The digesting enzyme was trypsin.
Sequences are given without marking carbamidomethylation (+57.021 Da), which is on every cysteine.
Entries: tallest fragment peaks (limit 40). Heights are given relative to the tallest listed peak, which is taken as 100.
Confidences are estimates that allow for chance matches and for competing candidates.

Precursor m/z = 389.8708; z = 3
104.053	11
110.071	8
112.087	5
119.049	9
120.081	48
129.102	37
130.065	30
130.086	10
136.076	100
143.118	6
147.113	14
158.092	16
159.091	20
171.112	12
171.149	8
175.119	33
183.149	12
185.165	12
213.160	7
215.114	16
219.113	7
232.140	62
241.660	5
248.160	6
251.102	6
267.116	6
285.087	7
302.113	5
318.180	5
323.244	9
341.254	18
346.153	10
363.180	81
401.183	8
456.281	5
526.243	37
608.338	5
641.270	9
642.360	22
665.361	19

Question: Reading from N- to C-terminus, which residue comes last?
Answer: That is arginine (R).

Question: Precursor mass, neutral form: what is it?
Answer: 1166.591 Da [(m/z − 1.00728) × 3].

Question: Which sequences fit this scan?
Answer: KLVWDYMGR (confidence 0.99)

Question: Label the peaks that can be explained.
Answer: 104.053 -> imm M; 112.087 -> imm R-NH3; 136.076 -> imm Y; 158.092 -> y1-NH3; 159.091 -> imm W; 175.119 -> y1; 185.165 -> LV-CO internal; 213.160 -> LV internal; 215.114 -> y2-NH3; 232.140 -> y2; 302.113 -> WD internal; 323.244 -> b3-H2O; 341.254 -> b3; 346.153 -> y3-NH3; 363.180 -> y3; 401.183 -> VWD internal; 526.243 -> y4; 641.270 -> y5; 642.360 -> b5